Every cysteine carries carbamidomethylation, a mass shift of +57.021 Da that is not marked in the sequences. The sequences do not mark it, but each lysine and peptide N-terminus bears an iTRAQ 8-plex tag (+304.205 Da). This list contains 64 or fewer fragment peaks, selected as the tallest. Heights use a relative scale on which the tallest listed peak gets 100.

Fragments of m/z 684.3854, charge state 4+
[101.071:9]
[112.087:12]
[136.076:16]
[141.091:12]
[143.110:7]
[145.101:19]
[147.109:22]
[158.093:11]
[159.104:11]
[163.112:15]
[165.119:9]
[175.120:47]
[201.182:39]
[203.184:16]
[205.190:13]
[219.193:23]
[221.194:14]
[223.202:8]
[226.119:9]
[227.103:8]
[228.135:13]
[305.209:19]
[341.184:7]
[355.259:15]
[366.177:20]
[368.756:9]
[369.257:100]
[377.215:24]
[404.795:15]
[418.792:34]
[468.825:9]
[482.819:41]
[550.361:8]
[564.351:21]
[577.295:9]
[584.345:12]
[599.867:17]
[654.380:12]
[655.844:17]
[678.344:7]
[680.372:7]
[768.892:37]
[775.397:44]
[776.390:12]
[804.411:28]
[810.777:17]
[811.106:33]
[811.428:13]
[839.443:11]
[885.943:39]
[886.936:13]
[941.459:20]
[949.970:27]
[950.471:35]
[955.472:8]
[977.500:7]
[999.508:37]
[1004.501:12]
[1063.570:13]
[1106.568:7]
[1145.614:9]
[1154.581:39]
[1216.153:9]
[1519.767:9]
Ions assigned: 175.12 (y1 +R), 377.22 (y3 +TT), 577.30 (y5 +AE), 678.34 (y6 +T), 775.40 (y7 +P), 1154.58 (y11), 655.84 (y12++ +R), 768.89 (y14++ +PE), 804.41 (y15++ +A), 885.94 (y16++ +Y), 949.97 (y17++ +Q), 999.51 (y18++ +V), 369.26 (b1++ +K), 418.79 (b2++ +V), 482.82 (b3++ +Q), 564.35 (b4++ +Y), 599.87 (b5++ +A), 158.09 (y1-NH3), 1519.77 (y14-NH3), 941.46 (y17-NH3++), 226.12 (int PQ), 227.10 (int PE), 228.14 (int VQ), 101.07 (Imm-Q), 112.09 (Imm-R-NH3), 136.08 (Imm-Y), 950.47 (y17++ isotope)
Potential peptides:
1. KVQYAPERPGPQPTAETTR	90%
Modified residues: only the fixed ones; Calculated mass: 2733.5023 Da; Intensity explained: 59%; Bond coverage: 12 of 18; Precursor neutral mass: 2733.512 Da; Order taken from the database: P6-E7, P9-Q12, A15-E16

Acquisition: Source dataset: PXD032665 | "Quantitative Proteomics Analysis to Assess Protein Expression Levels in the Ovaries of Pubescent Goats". Species of origin: Capra hircus. Sample conditions: strain: Anhui white goat; material: ovary; itraq mix: prepubertal and pubertal ovaries. The proteins underwent trypsin digestion. Run on Q Exactive HF.